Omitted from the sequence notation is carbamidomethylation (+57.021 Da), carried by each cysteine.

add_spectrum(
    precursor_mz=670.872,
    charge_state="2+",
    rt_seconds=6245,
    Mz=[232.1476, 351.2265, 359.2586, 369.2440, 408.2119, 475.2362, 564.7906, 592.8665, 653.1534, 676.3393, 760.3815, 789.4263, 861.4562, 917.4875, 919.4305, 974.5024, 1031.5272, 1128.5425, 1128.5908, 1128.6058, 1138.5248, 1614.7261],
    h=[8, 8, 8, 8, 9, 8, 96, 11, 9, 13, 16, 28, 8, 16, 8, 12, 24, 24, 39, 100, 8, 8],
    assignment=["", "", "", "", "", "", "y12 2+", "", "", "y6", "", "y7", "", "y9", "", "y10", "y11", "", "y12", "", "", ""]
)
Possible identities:
  LVPGGGAIEMALGR	0.90
Molecular formula: C58H101N17O17S
Theoretical neutral mass: 1339.7282 Da
Protein match: CCT-gamma (D915_011133, A0A4E0R883)
Species: Fasciola hepatica
Measured neutral mass: 1339.729 Da

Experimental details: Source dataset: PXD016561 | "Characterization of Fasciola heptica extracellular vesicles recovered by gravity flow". Sample species: Fasciola hepatica. Sample details: material: extracellular vesicles from excretory-secretory products; time: adult stage, 5 h culture; extract: gravity flow dialysis isolation. Digestion: trypsin.